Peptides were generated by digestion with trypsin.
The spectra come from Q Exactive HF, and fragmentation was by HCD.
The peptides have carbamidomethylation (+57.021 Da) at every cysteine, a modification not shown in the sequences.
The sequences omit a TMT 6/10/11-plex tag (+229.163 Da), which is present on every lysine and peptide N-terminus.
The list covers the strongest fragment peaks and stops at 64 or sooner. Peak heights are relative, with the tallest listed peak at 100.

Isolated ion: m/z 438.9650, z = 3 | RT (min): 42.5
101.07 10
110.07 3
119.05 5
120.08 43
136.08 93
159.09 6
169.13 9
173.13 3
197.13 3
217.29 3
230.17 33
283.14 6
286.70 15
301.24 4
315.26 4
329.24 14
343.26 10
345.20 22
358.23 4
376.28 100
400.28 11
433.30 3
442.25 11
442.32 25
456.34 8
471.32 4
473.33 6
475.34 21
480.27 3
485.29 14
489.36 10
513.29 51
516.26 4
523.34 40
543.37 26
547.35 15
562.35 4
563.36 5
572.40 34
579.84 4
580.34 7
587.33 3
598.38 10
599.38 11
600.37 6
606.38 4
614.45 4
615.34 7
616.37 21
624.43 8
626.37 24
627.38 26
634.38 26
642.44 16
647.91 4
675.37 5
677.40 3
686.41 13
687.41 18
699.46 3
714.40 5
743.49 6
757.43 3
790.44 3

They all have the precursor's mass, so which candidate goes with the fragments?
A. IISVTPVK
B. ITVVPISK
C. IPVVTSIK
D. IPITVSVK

A, peptide IISVTPVK.

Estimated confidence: high
Peaks accounted for: 230.17 (intact tag) | 286.70 (y3^2+) | 315.26 (a1) | 343.26 (b1) | 376.28 (y1) | 456.34 (b2) | 475.34 (y2) | 543.37 (b3) | 572.40 (y3) | 614.45 (a4) | 624.43 (b4-H2O) | 642.44 (b4) | 743.49 (b5)